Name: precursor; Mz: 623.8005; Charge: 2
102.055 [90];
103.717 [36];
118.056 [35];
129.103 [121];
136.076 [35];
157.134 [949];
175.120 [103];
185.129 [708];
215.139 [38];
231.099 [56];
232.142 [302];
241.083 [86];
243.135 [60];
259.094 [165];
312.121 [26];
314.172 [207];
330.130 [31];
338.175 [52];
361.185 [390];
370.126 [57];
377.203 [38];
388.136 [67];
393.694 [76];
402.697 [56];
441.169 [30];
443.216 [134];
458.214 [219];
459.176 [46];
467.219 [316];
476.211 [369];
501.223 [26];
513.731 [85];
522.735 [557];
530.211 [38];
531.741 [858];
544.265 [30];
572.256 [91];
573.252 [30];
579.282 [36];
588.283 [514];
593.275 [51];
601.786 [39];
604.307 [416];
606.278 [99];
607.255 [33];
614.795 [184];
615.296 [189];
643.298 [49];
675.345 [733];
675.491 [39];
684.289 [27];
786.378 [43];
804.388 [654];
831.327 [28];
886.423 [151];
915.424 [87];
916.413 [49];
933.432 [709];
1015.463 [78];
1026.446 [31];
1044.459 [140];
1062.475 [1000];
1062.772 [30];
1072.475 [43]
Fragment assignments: 175.12 (y1 +R), 232.14 (y2 +G), 361.19 (y3 +E), 476.21 (y4 +D), 604.31 (y5 +K), 675.35 (y6 +A), 338.18 (y6++), 804.39 (y7 +E), 402.70 (y7++), 933.43 (y8 +E), 467.22 (y8++), 1062.48 (y9 +E), 531.74 (y9++), 588.28 (y10++ +L), 185.13 (b2 +AL), 314.17 (b3 +E), 443.22 (b4 +E), 572.26 (b5 +E), 643.30 (b6 +A), 886.42 (b8 +KD), 1015.46 (b9 +E), 1072.48 (b10 +G), 786.38 (y7-H2O), 393.69 (y7-H2O++), 915.42 (y8-H2O), 916.41 (y8-NH3), 458.21 (y8-H2O++), 1044.46 (y9-H2O), 522.74 (y9-H2O++), 579.28 (y10-H2O++), 157.13 (a2), 544.27 (a5), 614.80 (precursor-H2O++), 215.14 (LE-CO internal), 231.10 (EE-CO internal), 241.08 (EE-H2O internal), 243.14 (LE internal), 259.09 (EE internal), 312.12 (EEA-H2O internal), 330.13 (EEA internal), 370.13 (EEE-H2O internal), 388.14 (EEE internal), 459.18 (EEEA internal), 501.22 (LEEE internal), 102.06 (imm. E), 615.30 (precursor-H2O++ 13C)
Peptide matches:
1. ALEEEAKDEGR - 0.99
Formula: C50H83N15O22
Calculated mass: 1245.5837 Da
Precursor error: +2.2 ppm
Matched intensity: 93%
Bond coverage: 10 of 10
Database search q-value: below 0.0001
Precursor neutral mass: 1245.586 Da
Order taken from the database: none

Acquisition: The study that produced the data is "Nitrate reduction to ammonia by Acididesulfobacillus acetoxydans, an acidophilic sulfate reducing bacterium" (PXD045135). Species: Acididesulfobacillus acetoxydans. Sample details: strain: DSM 29876; material: cells; medium: anoxic basal medium with glycerol and yeast extract; time: mid-exponential phase; treatment: nitrate as electron acceptor (20 mM nitrate). The sample was digested using trypsin. The spectra come from Orbitrap Exploris 480, and fragmentation was by HCD.